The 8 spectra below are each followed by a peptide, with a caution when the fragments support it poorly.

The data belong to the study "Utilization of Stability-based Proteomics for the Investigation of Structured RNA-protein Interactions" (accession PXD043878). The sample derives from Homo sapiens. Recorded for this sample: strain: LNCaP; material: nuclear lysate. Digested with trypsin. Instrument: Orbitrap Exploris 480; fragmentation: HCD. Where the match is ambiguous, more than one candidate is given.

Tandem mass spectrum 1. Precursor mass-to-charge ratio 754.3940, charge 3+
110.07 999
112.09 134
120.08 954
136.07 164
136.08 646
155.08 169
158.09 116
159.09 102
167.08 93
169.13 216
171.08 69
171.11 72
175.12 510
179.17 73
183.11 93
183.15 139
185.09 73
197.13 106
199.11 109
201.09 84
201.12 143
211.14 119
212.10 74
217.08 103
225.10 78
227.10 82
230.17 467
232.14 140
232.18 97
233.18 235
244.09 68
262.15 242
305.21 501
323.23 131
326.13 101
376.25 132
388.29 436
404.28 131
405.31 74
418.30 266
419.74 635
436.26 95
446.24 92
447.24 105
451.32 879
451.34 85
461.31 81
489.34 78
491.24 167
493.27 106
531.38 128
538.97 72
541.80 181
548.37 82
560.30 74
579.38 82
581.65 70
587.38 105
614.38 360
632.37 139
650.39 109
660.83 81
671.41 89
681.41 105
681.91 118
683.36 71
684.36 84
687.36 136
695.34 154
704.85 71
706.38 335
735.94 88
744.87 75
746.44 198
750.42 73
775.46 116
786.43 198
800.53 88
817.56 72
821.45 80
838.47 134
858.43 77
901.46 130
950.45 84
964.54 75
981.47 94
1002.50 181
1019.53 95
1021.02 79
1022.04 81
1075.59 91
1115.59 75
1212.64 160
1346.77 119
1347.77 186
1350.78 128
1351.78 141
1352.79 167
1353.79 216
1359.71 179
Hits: {"(tmtpro)-RYVDFPITDVLQM(ox)MGR": "65%", "(tmtpro)-RYVDFPITDVLQMM(ox)GR": "25%"}
The peaks do not settle the modification site.
From protein: Activating signal cointegrator 1 complex subunit 3 (ASCC3, Q8N3C0)
Identified fragments (top candidate):
| m/z | ion |
|---|---|
| 175.12 | y(1) |
| 232.14 | y(2) |
| 838.47 | b(4) |
| 419.74 | b(4)²⁺ |
| 493.27 | b(5)²⁺ |
| 541.80 | b(6)²⁺ |
| 706.38 | b(9)²⁺ |
| 158.09 | y(1)-NH3 |
| 687.36 | y(6)-CH4SO |
| 786.43 | y(7)-CH4SO |
| 901.46 | y(8)-CH4SO |
| 1002.50 | y(9)-CH4SO |
| 1115.59 | y(10)-CH4SO |
| 1212.64 | y(11)-CH4SO |
| 1359.71 | y(12)-CH4SO |
| 821.45 | b(4)-NH3 |
| 112.09 | immonium R-NH3 |
| 120.08 | immonium F |
| 136.08 | immonium Y |
| 305.21 | tag ion |

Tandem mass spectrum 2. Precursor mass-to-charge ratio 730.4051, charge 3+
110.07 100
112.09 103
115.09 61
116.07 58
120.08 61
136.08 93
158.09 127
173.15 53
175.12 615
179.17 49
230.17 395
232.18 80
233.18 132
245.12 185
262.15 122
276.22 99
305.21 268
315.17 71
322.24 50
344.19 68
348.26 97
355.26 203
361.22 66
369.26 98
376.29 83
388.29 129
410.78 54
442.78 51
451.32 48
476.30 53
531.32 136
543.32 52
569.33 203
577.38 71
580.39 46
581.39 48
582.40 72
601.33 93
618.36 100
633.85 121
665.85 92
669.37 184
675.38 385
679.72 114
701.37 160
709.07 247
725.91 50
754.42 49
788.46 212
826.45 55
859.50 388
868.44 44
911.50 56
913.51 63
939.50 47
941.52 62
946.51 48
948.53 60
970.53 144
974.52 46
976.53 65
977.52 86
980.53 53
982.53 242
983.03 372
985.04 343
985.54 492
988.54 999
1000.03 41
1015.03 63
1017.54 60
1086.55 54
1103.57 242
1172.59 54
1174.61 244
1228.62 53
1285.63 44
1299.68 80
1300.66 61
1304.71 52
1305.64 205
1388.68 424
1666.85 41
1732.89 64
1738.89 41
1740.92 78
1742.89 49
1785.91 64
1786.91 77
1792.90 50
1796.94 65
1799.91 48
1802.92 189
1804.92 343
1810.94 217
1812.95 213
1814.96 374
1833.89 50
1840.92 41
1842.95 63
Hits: {"(tmtpro)-K(tmtpro)M(ox)MADEALGSGLVSR": "98%"}
From protein: Delta(3,5)-Delta(2,4)-dienoyl-CoA isomerase, mitochondrial (ECH1, Q13011)
Identified fragments:
| m/z | ion |
|---|---|
| 175.12 | y(1) |
| 262.15 | y(2) |
| 361.22 | y(3) |
| 531.32 | y(5) |
| 618.36 | y(6) |
| 675.38 | y(7) |
| 788.46 | y(8) |
| 859.50 | y(9) |
| 988.54 | y(10) |
| 1103.57 | y(11) |
| 1174.61 | y(12) |
| 1305.64 | y(13) |
| 369.26 | b(1)²⁺ |
| 442.78 | b(2)²⁺ |
| 601.33 | b(5)²⁺ |
| 665.85 | b(6)²⁺ |
| 701.37 | b(7)²⁺ |
| 158.09 | y(1)-NH3 |
| 245.12 | y(2)-NH3 |
| 344.19 | y(3)-NH3 |
| 970.53 | y(10)-H2O |
| 1086.55 | y(11)-NH3 |
| 1388.68 | y(14)-CH4SO |
| 709.07 | p-CH4SO³⁺ |
| 315.17 | LGSG internal |
| 112.09 | immonium R-NH3 |
| 305.21 | tag ion |

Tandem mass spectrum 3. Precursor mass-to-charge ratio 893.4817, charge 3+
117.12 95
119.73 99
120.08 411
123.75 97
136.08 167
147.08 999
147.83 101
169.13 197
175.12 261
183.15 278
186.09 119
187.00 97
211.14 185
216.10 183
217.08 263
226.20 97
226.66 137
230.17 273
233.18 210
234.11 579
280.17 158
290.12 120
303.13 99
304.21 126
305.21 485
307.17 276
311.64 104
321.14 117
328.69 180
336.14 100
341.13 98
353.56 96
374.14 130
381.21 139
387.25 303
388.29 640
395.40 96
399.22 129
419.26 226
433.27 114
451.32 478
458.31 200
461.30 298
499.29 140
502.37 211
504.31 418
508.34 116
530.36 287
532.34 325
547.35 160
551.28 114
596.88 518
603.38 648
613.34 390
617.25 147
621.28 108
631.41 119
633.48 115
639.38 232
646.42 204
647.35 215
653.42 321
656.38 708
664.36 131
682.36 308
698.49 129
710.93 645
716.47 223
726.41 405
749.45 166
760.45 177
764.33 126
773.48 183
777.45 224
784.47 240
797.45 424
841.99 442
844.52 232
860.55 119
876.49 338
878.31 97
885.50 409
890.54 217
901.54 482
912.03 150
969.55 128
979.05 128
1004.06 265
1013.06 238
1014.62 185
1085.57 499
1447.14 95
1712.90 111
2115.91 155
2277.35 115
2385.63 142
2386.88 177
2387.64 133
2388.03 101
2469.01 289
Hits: {"(tmtpro)-NIVEK(tmtpro)IDFDSVSSIMASSQ": "99%"}
From protein: Eukaryotic translation initiation factor 3 subunit K (EIF3K, Q9UBQ5)
Identified fragments:
| m/z | ion |
|---|---|
| 147.08 | y(1) |
| 234.11 | y(2) |
| 321.14 | y(3) |
| 419.26 | b(1) |
| 532.34 | b(2) |
| 631.41 | b(3) |
| 760.45 | b(4) |
| 596.88 | b(5)²⁺ |
| 653.42 | b(6)²⁺ |
| 710.93 | b(7)²⁺ |
| 784.47 | b(8)²⁺ |
| 841.99 | b(9)²⁺ |
| 885.50 | b(10)²⁺ |
| 216.10 | y(2)-H2O |
| 217.08 | y(2)-NH3 |
| 303.13 | y(3)-H2O |
| 876.49 | b(10)-H2O²⁺ |
| 969.55 | b(12)-H2O²⁺ |
| 1013.06 | b(13)-H2O²⁺ |
| 290.12 | MAS internal |
| 120.08 | immonium F |
| 305.21 | tag ion |

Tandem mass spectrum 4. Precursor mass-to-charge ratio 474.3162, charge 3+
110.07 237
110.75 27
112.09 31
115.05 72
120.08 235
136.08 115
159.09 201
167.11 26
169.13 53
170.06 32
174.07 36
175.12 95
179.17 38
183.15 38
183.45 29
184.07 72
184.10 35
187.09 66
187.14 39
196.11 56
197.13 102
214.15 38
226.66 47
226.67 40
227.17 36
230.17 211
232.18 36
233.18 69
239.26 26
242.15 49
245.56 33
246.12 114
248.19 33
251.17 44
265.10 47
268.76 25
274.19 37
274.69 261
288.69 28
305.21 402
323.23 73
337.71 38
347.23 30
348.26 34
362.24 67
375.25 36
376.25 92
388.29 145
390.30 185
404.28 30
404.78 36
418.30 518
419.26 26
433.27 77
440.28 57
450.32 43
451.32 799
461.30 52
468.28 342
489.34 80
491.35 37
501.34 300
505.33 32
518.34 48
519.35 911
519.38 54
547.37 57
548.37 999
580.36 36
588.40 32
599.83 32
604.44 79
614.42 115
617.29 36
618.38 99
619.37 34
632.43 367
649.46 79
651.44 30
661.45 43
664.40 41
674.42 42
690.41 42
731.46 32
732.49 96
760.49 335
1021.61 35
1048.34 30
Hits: {"(tmtpro)-ITIQIPK(tmtpro)": "95%"}
Identified fragments:
| m/z | ion |
|---|---|
| 451.32 | y(1) |
| 548.37 | y(2) |
| 274.69 | y(2)²⁺ |
| 661.45 | y(3) |
| 418.30 | b(1) |
| 519.35 | b(2) |
| 632.43 | b(3) |
| 760.49 | b(4) |
| 501.34 | b(2)-H2O |
| 614.42 | b(3)-H2O |
| 390.30 | a(1) |
| 491.35 | a(2) |
| 604.44 | a(3) |
| 732.49 | a(4) |
| 214.15 | IQ-CO internal |
| 242.15 | IQ internal |
| 305.21 | tag ion |

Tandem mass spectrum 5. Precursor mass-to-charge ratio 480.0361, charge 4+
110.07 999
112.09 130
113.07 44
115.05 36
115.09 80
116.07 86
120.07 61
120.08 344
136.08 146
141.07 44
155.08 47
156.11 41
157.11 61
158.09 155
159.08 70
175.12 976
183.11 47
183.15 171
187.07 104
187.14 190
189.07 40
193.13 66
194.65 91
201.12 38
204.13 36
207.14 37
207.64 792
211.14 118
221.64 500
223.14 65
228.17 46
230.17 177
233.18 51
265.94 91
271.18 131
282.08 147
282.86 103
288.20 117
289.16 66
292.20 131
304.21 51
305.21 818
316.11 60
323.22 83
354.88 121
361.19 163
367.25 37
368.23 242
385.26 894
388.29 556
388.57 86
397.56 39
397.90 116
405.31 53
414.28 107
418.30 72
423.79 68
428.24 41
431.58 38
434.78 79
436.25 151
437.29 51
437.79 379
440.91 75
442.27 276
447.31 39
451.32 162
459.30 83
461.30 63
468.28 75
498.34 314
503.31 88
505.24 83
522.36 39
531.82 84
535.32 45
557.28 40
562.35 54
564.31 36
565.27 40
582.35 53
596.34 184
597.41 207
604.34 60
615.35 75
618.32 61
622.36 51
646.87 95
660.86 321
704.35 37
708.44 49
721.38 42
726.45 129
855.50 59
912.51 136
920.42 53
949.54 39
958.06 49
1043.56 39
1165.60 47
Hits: {"(tmtpro)-HK(tmtpro)MGEEVIPLR": "99%"}
From protein: La-related protein 7 (LARP7, Q4G0J3)
Identified fragments:
| m/z | ion |
|---|---|
| 175.12 | y(1) |
| 288.20 | y(2) |
| 385.26 | y(3) |
| 193.13 | y(3)²⁺ |
| 498.34 | y(4) |
| 597.41 | y(5) |
| 726.45 | y(6) |
| 855.50 | y(7) |
| 912.51 | y(8) |
| 1043.56 | y(9) |
| 442.27 | b(1) |
| 221.64 | b(1)²⁺ |
| 437.79 | b(2)²⁺ |
| 292.20 | b(2)³⁺ |
| 503.31 | b(3)²⁺ |
| 531.82 | b(4)²⁺ |
| 354.88 | b(4)³⁺ |
| 596.34 | b(5)²⁺ |
| 397.90 | b(5)³⁺ |
| 660.86 | b(6)²⁺ |
| 440.91 | b(6)³⁺ |
| 157.11 | y(1)-H2O |
| 158.09 | y(1)-NH3 |
| 271.18 | y(2)-NH3 |
| 367.25 | y(3)-H2O |
| 368.23 | y(3)-NH3 |
| 708.44 | y(6)-H2O |
| 414.28 | a(1) |
| 159.08 | GE-CO internal |
| 183.15 | IP-CO internal |
| 187.07 | GE internal |
| 189.07 | MG internal |
| 211.14 | IP internal |
| 316.11 | GEE internal |
| 110.07 | immonium H |
| 112.09 | immonium R-NH3 |
| 305.21 | tag ion |

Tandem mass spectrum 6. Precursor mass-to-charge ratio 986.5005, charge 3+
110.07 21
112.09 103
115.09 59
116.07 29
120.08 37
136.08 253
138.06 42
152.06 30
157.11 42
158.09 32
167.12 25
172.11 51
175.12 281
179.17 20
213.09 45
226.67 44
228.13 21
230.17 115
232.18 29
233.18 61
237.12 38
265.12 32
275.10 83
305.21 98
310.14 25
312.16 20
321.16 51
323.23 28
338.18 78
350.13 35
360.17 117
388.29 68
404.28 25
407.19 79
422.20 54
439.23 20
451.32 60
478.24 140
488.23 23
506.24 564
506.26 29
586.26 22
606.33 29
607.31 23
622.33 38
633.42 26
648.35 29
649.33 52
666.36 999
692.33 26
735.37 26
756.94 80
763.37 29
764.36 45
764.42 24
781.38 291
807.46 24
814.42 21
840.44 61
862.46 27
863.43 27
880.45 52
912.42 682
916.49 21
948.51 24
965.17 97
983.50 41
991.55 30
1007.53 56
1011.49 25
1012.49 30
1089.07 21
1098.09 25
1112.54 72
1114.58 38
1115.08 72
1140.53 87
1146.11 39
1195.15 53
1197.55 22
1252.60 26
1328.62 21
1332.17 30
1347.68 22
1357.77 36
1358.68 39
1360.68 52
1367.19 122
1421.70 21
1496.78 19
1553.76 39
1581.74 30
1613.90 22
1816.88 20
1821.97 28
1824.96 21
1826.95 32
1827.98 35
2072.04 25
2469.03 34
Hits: {"(ac)-SYGRPPPDVEGM(ox)TSLK(tmtpro)VDNLTYR": "99%"}
From protein: Serine/arginine-rich splicing factor 2 (SRSF2, Q01130)
Identified fragments:
| m/z | ion |
|---|---|
| 175.12 | y(1) |
| 338.18 | y(2) |
| 439.23 | y(3) |
| 666.36 | y(5) |
| 781.38 | y(6) |
| 880.45 | y(7) |
| 756.94 | y(10)²⁺ |
| 1613.90 | y(11) |
| 807.46 | y(11)²⁺ |
| 350.13 | b(3) |
| 506.24 | b(4) |
| 912.42 | b(8) |
| 1011.49 | b(9) |
| 1140.53 | b(10) |
| 1197.55 | b(11) |
| 1089.07 | b(17)²⁺ |
| 157.11 | y(1)-H2O |
| 158.09 | y(1)-NH3 |
| 321.16 | y(2)-NH3 |
| 422.20 | y(3)-NH3 |
| 648.35 | y(5)-H2O |
| 649.33 | y(5)-NH3 |
| 763.37 | y(6)-H2O |
| 764.36 | y(6)-NH3 |
| 863.43 | y(7)-NH3 |
| 275.10 | b(2)-H2O |
| 488.23 | b(4)-H2O |
| 586.26 | b(5)-NH3 |
| 265.12 | a(2) |
| 478.24 | a(4) |
| 983.50 | a(9) |
| 1112.54 | a(10) |
| 965.17 | p-CH4SO³⁺ |
| 213.09 | PD internal |
| 228.13 | NL internal |
| 310.14 | PPD internal |
| 312.16 | PDV internal |
| 407.19 | PPPD internal |
| 506.26 | PPPDV internal |
| 633.42 | SLK(tmtpro) internal |
| 112.09 | immonium R-NH3 |
| 136.08 | immonium Y |
| 305.21 | tag ion |
| 1012.49 | b(9) isotope |

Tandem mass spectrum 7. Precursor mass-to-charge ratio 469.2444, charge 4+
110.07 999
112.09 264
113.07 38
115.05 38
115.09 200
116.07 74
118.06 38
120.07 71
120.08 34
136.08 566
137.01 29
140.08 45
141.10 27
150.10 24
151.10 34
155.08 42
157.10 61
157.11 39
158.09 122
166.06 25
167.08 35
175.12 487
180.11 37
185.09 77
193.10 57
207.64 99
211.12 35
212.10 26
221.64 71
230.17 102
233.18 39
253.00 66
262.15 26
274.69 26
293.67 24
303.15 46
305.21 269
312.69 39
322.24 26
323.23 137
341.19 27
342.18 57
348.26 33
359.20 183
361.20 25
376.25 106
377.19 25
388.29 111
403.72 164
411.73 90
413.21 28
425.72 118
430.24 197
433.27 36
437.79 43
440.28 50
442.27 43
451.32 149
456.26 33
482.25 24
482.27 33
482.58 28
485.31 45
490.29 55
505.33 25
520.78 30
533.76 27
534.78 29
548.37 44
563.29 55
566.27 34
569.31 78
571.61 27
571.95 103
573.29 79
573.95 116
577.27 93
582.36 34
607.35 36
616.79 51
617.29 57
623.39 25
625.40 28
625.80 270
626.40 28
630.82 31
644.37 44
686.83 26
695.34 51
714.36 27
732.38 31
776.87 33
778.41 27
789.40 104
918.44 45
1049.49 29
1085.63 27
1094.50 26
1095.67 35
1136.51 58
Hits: {"(tmtpro)-YRPSMEGYRAPSR": "99%"}
From protein: Catenin delta-1 (CTNND1, O60716)
Identified fragments:
| m/z | ion |
|---|---|
| 175.12 | y(1) |
| 262.15 | y(2) |
| 359.20 | y(3) |
| 180.11 | y(3)²⁺ |
| 430.24 | y(4) |
| 293.67 | y(5)²⁺ |
| 403.72 | y(7)²⁺ |
| 533.76 | y(9)²⁺ |
| 577.27 | y(10)²⁺ |
| 625.80 | y(11)²⁺ |
| 312.69 | b(2)²⁺ |
| 534.78 | b(6)²⁺ |
| 563.29 | b(7)²⁺ |
| 482.25 | b(9)³⁺ |
| 157.11 | y(1)-H2O |
| 158.09 | y(1)-NH3 |
| 341.19 | y(3)-H2O |
| 342.18 | y(3)-NH3 |
| 413.21 | y(4)-NH3 |
| 569.31 | y(5)-NH3 |
| 732.38 | y(6)-NH3 |
| 789.40 | y(7)-NH3 |
| 918.44 | y(8)-NH3 |
| 1049.49 | y(9)-NH3 |
| 1136.51 | y(10)-NH3 |
| 616.79 | y(11)-H2O²⁺ |
| 617.29 | y(11)-NH3²⁺ |
| 695.34 | y(12)-NH3²⁺ |
| 607.35 | b(2)-NH3 |
| 714.36 | b(9)-NH3²⁺ |
| 440.28 | a(1) |
| 377.19 | GYR internal |
| 112.09 | immonium R-NH3 |
| 136.08 | immonium Y |
| 305.21 | tag ion |
| 482.58 | b(9)³⁺ isotope |

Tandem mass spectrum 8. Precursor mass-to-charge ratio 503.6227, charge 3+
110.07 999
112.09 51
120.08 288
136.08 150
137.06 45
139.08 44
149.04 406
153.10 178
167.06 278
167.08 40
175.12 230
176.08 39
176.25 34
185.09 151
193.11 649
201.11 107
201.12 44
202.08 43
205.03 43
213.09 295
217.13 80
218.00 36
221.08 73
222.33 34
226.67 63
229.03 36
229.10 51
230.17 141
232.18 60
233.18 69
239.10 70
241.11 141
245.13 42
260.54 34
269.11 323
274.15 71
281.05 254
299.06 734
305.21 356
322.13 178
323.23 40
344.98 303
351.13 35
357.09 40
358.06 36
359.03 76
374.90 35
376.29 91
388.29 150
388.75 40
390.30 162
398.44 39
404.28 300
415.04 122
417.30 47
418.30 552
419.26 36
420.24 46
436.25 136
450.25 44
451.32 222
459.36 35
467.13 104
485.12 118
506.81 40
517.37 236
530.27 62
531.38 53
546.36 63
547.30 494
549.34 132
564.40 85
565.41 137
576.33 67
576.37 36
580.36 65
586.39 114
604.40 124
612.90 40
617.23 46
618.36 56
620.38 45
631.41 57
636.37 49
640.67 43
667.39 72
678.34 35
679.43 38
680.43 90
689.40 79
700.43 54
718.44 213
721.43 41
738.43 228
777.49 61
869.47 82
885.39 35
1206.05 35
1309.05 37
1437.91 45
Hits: {"(tmtpro)-LVSNLMPFQR": "99%"}
From protein: SWI/SNF-related matrix-associated actin-dependent regulator of chromatin subfamily A-like protein 1 (SMARCAL1, Q9NZC9)
Identified fragments:
| m/z | ion |
|---|---|
| 175.12 | y(1) |
| 450.25 | y(3) |
| 547.30 | y(4) |
| 274.15 | y(4)²⁺ |
| 678.34 | y(5) |
| 418.30 | b(1) |
| 517.37 | b(2) |
| 604.40 | b(3) |
| 718.44 | b(4) |
| 530.27 | y(4)-NH3 |
| 586.39 | b(3)-H2O |
| 700.43 | b(4)-H2O |
| 390.30 | a(1) |
| 112.09 | immonium R-NH3 |
| 120.08 | immonium F |
| 305.21 | tag ion |